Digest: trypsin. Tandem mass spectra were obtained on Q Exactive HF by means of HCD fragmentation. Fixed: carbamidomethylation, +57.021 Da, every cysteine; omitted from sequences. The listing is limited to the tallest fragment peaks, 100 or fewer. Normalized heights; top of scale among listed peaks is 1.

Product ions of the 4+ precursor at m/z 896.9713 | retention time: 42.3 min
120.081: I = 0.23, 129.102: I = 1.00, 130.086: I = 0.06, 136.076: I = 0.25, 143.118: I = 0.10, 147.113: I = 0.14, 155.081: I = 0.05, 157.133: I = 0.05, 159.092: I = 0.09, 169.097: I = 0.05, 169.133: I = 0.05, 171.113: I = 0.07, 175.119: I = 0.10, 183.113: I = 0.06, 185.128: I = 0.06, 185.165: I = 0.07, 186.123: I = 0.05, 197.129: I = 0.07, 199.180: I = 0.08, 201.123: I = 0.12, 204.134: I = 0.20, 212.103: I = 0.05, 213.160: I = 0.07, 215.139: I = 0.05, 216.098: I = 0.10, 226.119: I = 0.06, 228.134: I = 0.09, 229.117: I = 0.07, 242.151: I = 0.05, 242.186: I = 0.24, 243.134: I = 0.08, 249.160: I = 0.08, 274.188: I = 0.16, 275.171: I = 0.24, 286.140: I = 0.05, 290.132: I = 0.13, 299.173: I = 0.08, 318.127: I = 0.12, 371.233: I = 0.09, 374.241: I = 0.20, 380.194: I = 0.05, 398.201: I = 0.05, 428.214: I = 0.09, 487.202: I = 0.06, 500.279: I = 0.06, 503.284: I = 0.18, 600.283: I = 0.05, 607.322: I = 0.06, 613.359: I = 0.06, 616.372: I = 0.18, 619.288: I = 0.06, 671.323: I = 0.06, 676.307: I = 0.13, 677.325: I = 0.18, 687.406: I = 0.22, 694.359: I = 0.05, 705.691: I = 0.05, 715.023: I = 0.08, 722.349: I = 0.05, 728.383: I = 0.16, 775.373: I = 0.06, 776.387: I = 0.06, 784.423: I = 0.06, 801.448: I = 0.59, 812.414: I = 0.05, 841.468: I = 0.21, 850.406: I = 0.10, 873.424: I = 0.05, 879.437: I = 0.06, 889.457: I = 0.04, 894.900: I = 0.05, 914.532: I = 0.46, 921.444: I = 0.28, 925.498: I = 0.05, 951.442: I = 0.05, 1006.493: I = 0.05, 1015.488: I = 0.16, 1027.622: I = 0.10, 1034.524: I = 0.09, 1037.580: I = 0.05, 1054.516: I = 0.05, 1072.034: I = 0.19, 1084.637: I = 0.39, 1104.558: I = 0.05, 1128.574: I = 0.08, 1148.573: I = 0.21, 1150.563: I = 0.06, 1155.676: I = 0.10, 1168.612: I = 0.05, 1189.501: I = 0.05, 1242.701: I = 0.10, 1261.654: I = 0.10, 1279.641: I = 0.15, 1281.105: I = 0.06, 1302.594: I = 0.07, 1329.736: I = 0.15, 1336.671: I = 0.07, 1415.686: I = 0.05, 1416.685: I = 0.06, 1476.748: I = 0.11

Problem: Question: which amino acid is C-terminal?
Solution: Lysine (K).

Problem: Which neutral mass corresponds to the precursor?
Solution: The m/z less the proton mass (1.00728), all multiplied by 4, is 3583.856 Da.

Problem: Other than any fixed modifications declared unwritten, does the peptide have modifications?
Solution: No, there is none to report.

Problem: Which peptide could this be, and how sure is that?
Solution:
#1 LKEELDIPVMHDDQHGTAIISSAGLLNALEVAGK 0.99

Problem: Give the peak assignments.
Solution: 129.102 -> y1-18, 130.086 -> y1-17, 143.118 -> int. GL-28, 147.113 -> y1, 157.133 -> int. AI-28, 169.133 -> int. PV-28, 171.113 -> int. GL, 183.113 -> int. IS-18, 185.128 -> int. AI, 186.123 -> y2-18, 197.129 -> int. PV, 201.123 -> int. IS, 204.134 -> y2, 215.139 -> int. EL-28, 216.098 -> int. SAG, 228.134 -> int. LN, 229.117 -> int. LD, 242.151 -> int. AGL, 242.186 -> b2, 243.134 -> int. EL, 275.171 -> y3, 299.173 -> int. LNA, 371.233 -> b3, 374.241 -> y4, 428.214 -> int. NALE, 487.202 -> int. EELD, 500.279 -> b4, 503.284 -> y5, 613.359 -> b5, 616.372 -> y6, 677.325 -> b18^3, 687.406 -> y7, 715.023 -> b19^3, 728.383 -> b6, 784.423 -> y8-17, 801.448 -> y8, 841.468 -> b7, 914.532 -> y9, 1006.493 -> b18-18^2, 1015.488 -> b18^2, 1027.622 -> y10, 1037.580 -> b9, 1072.034 -> b19^2, 1084.637 -> y11, 1128.574 -> b20^2, 1155.676 -> y12, 1242.701 -> y13, 1279.641 -> b24^2, 1329.736 -> y14, 1476.748 -> b28-17^2

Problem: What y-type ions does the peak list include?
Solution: y1, y2, y3, y4, y5, y6, y7, y8, y9, y10, y11, y12, y13 and y14.

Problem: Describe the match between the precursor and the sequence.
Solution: m/z (calc) = 896.9712; error = +0.1 ppm.

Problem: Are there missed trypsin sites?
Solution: The enzyme failed to cut after K2, giving a count of 1.